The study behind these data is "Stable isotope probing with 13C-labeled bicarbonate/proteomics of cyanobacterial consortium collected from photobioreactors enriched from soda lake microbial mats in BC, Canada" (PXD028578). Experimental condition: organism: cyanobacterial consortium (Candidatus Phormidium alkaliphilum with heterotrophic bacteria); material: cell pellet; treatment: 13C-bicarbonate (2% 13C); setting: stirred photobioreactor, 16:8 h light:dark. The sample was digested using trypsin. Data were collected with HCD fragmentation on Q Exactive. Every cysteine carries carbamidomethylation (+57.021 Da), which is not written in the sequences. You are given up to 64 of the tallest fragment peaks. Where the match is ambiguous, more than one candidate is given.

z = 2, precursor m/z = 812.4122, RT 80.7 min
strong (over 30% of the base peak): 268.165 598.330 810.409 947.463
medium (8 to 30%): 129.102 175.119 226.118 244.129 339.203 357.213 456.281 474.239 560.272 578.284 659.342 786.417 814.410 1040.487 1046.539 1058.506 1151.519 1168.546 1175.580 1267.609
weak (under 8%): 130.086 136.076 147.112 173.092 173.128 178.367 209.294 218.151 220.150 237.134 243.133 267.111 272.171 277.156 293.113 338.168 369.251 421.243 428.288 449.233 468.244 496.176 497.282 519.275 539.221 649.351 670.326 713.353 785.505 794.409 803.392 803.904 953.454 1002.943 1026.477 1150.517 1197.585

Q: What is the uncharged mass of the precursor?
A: Take the m/z, subtract 1.00728, multiply what remains by 2, and you get 1622.810 Da.

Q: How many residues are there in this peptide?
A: 14 residues.

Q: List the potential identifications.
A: ATIYEVHPDTPQPR (near certain)

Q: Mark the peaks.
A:
- 136.076: imm(Y)
- 173.092: b2
- 175.119: y1
- 226.118: internal-PQ
- 237.134: internal-VH
- 268.165: b3-18
- 272.171: y2
- 277.156: internal-IY
- 293.113: internal-YE
- 421.243: a4
- 449.233: b4
- 474.239: y8^2
- 497.282: y4
- 560.272: b5-18
- 578.284: b5
- 598.330: y5
- 659.342: b6-18
- 713.353: y6
- 786.417: a7
- 803.392: p-18^2
- 803.904: p-17^2
- 810.409: y7
- 814.410: b7
- 947.463: y8
- 1026.477: b9
- 1046.539: y9
- 1175.580: y10

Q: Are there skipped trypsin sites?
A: No missed sites.

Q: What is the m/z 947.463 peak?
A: m/z 947.463 is due to y8, that is, the last 8 residues (HPDTPQPR), charge 1+.

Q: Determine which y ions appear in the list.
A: y1, y2, y4, y5, y6, y7, y8, y9 and y10.